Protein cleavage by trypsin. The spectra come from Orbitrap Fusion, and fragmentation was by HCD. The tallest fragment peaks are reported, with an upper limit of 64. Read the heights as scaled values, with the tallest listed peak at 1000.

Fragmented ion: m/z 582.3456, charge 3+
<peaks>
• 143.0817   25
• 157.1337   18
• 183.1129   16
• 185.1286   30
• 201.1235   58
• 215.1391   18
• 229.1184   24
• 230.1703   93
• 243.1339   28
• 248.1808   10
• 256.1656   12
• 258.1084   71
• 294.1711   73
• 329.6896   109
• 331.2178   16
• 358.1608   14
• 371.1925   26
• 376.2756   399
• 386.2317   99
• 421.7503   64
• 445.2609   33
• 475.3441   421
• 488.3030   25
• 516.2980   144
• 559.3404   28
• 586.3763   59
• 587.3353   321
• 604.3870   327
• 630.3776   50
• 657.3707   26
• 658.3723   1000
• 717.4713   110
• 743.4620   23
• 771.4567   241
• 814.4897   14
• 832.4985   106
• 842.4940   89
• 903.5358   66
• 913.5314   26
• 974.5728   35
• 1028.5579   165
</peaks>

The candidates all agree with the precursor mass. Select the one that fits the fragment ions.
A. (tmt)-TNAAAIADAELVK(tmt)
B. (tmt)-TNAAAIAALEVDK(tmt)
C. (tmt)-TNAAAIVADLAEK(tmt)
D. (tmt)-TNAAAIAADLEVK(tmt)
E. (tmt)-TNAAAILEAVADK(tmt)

Candidate D: (tmt)-TNAAAIAADLEVK(tmt). Looking at matched b and y ions, we get 13 for A, 12 for B, 8 for C, 16 for D and 8 for E.

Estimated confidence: 0.99
Explained peaks:
* 376.2756 = y1
* 475.3441 = y2
* 604.3870 = y3
* 717.4713 = y4
* 832.4985 = y5
* 903.5358 = y6
* 974.5728 = y7
* 331.2178 = b1
* 445.2609 = b2
* 516.2980 = b3
* 587.3353 = b4
* 658.3723 = b5
* 771.4567 = b6
* 842.4940 = b7
* 913.5314 = b8
* 1028.5579 = b9
* 586.3763 = y3-18
* 814.4897 = y5-18
* 488.3030 = a3
* 559.3404 = a4
* 630.3776 = a5
* 743.4620 = a6
* 143.0817 = internal-AA
* 157.1337 = internal-AI-28
* 185.1286 = internal-AI
* 201.1235 = internal-DL-28
* 215.1391 = internal-LE-28
* 229.1184 = internal-DL
* 243.1339 = internal-LE
* 256.1656 = internal-AAI
* 258.1084 = internal-AAD
* 358.1608 = internal-DLE
* 371.1925 = internal-IAAD
* 230.1703 = cleaved tag